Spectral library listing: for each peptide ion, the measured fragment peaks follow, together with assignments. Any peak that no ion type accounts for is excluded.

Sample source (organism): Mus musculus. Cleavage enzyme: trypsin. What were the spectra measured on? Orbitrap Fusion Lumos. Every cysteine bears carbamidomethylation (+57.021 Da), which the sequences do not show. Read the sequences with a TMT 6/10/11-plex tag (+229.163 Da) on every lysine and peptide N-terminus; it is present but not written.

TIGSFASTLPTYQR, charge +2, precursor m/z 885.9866
[120.081, 11] [imm(F)]
[136.076, 22] [imm(Y)]
[158.093, 7] [y1-NH3]
[171.113, 6] [internal IG]
[175.119, 41] [y1]
[181.097, 9] [internal PT-H2O]
[199.108, 9] [internal PT]
[230.171, 100] [cleaved tag]
[286.151, 13] [y2-NH3]
[292.130, 10] [internal YQ]
[303.178, 6] [y2]
[303.224, 29] [a1]
[331.219, 51] [b1]
[363.167, 6] [internal GSFA]
[416.308, 12] [a2]
[444.303, 17] [b2]
[449.215, 9] [y3-NH3]
[466.242, 6] [y3]
[490.232, 9] [internal PTYQ]
[501.324, 14] [b3]
[560.361, 6] [a4]
[588.357, 26] [b4]
[647.317, 21] [y5-NH3]
[664.343, 21] [y5]
[707.430, 12] [a5]
[717.415, 5] [b5-H2O]
[735.425, 24] [b5]
[777.427, 8] [y6]
[806.462, 22] [b6]
[875.484, 8] [b7-H2O]
[893.494, 13] [b7]
[965.507, 7] [y8]
[966.549, 6] [a8]
[976.532, 16] [b8-H2O]
[994.542, 15] [b8]
[1036.541, 5] [y9]
[1107.627, 7] [b9]
[1327.666, 19] [y12]
[1440.750, 8] [y13]
Estimated confidence: confident

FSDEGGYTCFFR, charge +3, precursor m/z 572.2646
[120.081, 33] [imm(F)]
[136.076, 100] [imm(Y)]
[158.093, 8] [y1-NH3]
[175.119, 34] [y1]
[230.171, 100] [cleaved tag]
[244.093, 7] [internal EGG]
[305.161, 8] [y2-NH3]
[322.188, 7] [y2]
[464.271, 8] [b2]
[469.256, 13] [y3]
[579.298, 49] [b3]
[629.287, 22] [y4]
[708.341, 8] [b4]
[730.335, 21] [y5]
[765.363, 15] [b5]
[794.389, 6] [a6]
[822.384, 31] [b6]
Estimated confidence: confident

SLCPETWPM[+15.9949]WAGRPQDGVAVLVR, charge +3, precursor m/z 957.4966
[133.043, 11] [imm(C(cam))]
[158.092, 14] [y1-NH3]
[159.092, 75] [imm(W)]
[175.119, 78] [y1]
[199.108, 9] [internal PE-CO]
[227.103, 11] [internal PE]
[228.134, 13] [internal GVA]
[230.170, 100] [cleaved tag]
[245.096, 12] [internal PM[+15.9949]]
[257.161, 9] [y2-NH3]
[274.188, 8] [y2]
[289.207, 15] [a1]
[310.140, 15] [internal PET-H2O]
[317.202, 58] [b1]
[327.203, 7] [internal GVAV]
[328.151, 15] [internal PET]
[341.146, 8] [internal PQD]
[370.246, 10] [y3-NH3]
[402.292, 20] [a2]
[430.286, 37] [b2]
[562.322, 25] [a3]
[590.317, 61] [b3]
[713.467, 87] [y7]
[788.418, 11] [a5]
[816.412, 20] [b5]
[828.493, 9] [y8]
[889.468, 10] [a6]
[899.450, 18] [b6-H2O]
[917.461, 32] [b6]
[1053.604, 37] [y10]
[1075.545, 11] [a7]
[1103.539, 17] [b7]
[1249.699, 10] [y12-NH3]
[1320.734, 11] [y13-NH3]
Estimated confidence: confident

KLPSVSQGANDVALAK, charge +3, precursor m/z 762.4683
[186.088, 5] [internal QG]
[216.098, 8] [internal SQ]
[230.078, 14] [internal ND]
[230.171, 100] [cleaved tag]
[273.120, 6] [internal SQG]
[294.218, 17] [b1++]
[329.146, 6] [internal NDV]
[350.761, 20] [b2++]
[358.137, 9] [internal GAND]
[376.277, 64] [y1]
[399.287, 6] [b3++]
[433.797, 6] [b4-H2O++]
[442.803, 52] [b4++]
[447.314, 86] [y2]
[492.338, 26] [b5++]
[526.849, 11] [b6-H2O++]
[535.854, 23] [b6++]
[542.387, 6] [y3-H2O]
[559.435, 11] [a1]
[560.398, 46] [y3]
[587.429, 52] [b1]
[590.877, 10] [b7-H2O++]
[599.883, 28] [b7++]
[628.393, 37] [b8++]
[631.435, 73] [y4]
[663.913, 12] [b9++]
[672.519, 10] [a2]
[700.513, 33] [b2]
[720.935, 8] [b10++]
[721.435, 10] [b10++ 13C]
[730.503, 26] [y5]
[769.936, 13] [b11-NH3++]
[770.435, 17] [b11-NH3++ 13C]
[778.447, 36] [b11++]
[778.949, 42] [b11++ 13C]
[845.530, 13] [y6]
[856.604, 7] [a4]
[866.587, 6] [b4-H2O]
[884.598, 14] [b4]
[955.670, 13] [a5]
[959.571, 7] [y7]
[983.666, 12] [b5]
[1070.697, 11] [b6]
[1087.630, 6] [y9]
Estimated confidence: confident

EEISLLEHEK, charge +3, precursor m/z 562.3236
[201.124, 3] [internal IS]
[215.139, 3] [internal EI-CO]
[230.171, 40] [cleaved tag]
[239.114, 6] [internal EH-CO]
[243.134, 3] [internal EI]
[249.099, 12] [internal EH-H2O]
[267.109, 15] [internal EH]
[321.693, 39] [y3++]
[331.219, 4] [a1]
[359.214, 11] [b1]
[376.276, 75] [y1]
[377.209, 8] [y4-H2O++]
[442.756, 2] [y5++]
[460.261, 7] [a2]
[487.309, 11] [y2-H2O]
[488.257, 44] [b2]
[505.319, 93] [y2]
[573.345, 8] [a3]
[590.825, 4] [b8++]
[601.341, 33] [b3]
[642.378, 40] [y3]
[655.347, 2] [b9++]
[660.378, 7] [a4]
[670.362, 40] [b4-H2O]
[688.373, 100] [b4]
[753.410, 11] [y4-H2O]
[771.422, 21] [y4]
[773.462, 16] [a5]
[783.446, 22] [b5-H2O]
[801.457, 60] [b5]
[884.506, 6] [y5]
[886.546, 4] [a6]
[914.541, 23] [b6]
[997.587, 2] [y6]
[1015.588, 2] [a7]
[1043.583, 20] [b7]
[1084.622, 3] [y7]
Estimated confidence: confident

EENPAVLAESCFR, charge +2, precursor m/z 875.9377
[120.081, 23] [imm(F)]
[133.043, 11] [imm(C(cam))]
[158.093, 43] [y1-NH3]
[169.097, 20] [internal PA]
[175.119, 74] [y1]
[185.129, 11] [internal LA]
[230.171, 88] [cleaved tag]
[248.071, 13] [internal SC]
[268.166, 14] [internal PAV]
[305.161, 19] [y2-NH3]
[322.188, 10] [y2]
[331.219, 56] [a1]
[359.214, 64] [b1]
[412.184, 9] [internal ENPA]
[460.261, 44] [a2]
[465.193, 11] [y3-NH3]
[482.220, 11] [y3]
[488.256, 63] [b2]
[569.250, 48] [y4]
[574.305, 23] [a3]
[585.274, 11] [b3-NH3]
[602.299, 100] [b3]
[698.293, 13] [y5]
[699.352, 23] [b4]
[742.395, 23] [a5]
[769.329, 13] [y6]
[770.389, 66] [b5]
[841.461, 13] [a6]
[869.456, 53] [b6]
[882.412, 23] [y7]
[982.538, 16] [b7]
[1052.525, 9] [y9]
[1149.573, 55] [y10]
[1246.588, 16] [y11-NH3]
[1263.626, 16] [y11]
[1392.656, 18] [y12]
Estimated confidence: confident